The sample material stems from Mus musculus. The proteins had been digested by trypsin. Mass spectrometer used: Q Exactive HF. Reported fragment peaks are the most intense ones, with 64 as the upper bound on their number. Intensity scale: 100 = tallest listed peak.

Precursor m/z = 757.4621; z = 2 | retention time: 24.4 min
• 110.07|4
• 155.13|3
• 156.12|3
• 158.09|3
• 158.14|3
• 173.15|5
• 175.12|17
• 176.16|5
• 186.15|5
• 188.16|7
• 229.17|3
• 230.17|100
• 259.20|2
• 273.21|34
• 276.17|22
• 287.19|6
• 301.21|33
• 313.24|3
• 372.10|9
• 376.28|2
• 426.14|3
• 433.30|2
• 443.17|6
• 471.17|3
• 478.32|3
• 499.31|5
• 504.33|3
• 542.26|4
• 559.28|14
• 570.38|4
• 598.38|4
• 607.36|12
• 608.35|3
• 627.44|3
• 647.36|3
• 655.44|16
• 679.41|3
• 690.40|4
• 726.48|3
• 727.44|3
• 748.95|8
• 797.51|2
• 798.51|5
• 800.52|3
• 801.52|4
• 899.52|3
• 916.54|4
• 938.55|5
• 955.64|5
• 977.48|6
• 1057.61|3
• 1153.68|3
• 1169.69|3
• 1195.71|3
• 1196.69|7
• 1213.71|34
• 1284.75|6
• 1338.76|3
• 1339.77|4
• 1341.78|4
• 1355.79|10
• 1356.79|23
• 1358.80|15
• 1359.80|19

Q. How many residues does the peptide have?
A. Peptide length = 10 residues.

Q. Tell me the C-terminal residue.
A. It is arginine (R).

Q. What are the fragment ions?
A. y1 +R 175.12, y2 +T 276.17, y5 +PGE 559.28, y6 +K[TMT6plex] 916.54, y9 +PTV 1213.71, y9^2 607.36, b1 +[TMT6plex]-A 301.21, b3 +PT 499.31, b4 +V 598.38, b5 +K[TMT6plex] 955.64, b5^2 478.32, y1-17 158.09, y5-17 542.26, y6-17 899.52, y9-18 1195.71, y9-17 1196.69, a1 273.21, a4 570.38, prec-17^2 748.95, internal PTVK[TMT6plex] 655.44, tag ion 230.17

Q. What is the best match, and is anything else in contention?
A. [TMT6plex]-APTVK[TMT6plex]PGETR
Probability correct: 0.99
Alternative assignments: none close